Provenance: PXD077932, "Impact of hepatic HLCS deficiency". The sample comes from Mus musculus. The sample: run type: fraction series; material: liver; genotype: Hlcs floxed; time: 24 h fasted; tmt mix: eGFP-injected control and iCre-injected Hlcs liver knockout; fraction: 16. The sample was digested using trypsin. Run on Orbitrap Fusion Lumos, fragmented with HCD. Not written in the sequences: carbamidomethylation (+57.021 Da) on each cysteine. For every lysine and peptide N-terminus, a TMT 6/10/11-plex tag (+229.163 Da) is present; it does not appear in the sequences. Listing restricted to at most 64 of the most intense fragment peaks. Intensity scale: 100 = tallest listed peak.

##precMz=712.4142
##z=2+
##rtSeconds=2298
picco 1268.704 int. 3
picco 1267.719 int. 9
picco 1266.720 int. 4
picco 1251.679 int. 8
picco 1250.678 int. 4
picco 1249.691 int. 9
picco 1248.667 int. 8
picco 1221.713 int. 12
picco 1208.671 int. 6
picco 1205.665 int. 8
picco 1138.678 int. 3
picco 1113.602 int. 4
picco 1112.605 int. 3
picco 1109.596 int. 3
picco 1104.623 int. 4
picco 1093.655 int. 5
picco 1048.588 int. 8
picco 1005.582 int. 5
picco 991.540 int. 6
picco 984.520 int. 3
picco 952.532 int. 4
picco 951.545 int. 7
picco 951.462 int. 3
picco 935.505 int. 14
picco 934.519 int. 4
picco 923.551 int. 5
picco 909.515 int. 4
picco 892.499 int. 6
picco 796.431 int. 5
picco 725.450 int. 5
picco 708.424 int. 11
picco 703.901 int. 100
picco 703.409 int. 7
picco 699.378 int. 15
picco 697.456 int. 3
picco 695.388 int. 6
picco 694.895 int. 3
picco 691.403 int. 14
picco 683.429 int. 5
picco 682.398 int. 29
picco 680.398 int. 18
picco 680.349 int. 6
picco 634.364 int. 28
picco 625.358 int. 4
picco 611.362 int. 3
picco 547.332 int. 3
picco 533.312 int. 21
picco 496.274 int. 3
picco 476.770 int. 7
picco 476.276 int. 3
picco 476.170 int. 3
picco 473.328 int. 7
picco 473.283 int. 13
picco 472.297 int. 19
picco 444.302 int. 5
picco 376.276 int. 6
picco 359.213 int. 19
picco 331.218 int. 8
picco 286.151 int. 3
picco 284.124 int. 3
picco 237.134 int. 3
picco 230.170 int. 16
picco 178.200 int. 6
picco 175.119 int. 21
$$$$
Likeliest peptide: ELPRPEGLQR
Match confidence: very strong
PTMs: only the fixed ones
Formula: C59[13C]4H107N18[15N]O18
Calculated monoisotopic mass: 1422.8146 Da
Protein: Sepiapterin reductase (Spr, Q64105)
Taxon: Mus musculus
Observed mass: 1422.814 Da
Identified fragments: {"y1": 175.119, "cleaved tag": 230.170, "int PEG": 284.124, "y2-NH3": 286.151, "a1": 331.218, "b1": 359.213, "a2": 444.302, "b2": 472.297, "y4": 473.283, "b6++": 476.276, "y8++": 476.770, "b7-NH3++": 496.274, "y9++": 533.312, "b9++": 625.358, "a4": 697.456, "y6": 699.378, "prec-H2O++": 703.409, "prec-NH3++": 703.901, "b4-NH3": 708.424, "b4": 725.450, "a6": 923.551, "b6-NH3": 934.519, "y8-NH3": 935.505, "b6": 951.545, "y8": 952.532, "b7-NH3": 991.540, "y9-NH3": 1048.588, "b8-NH3": 1104.623}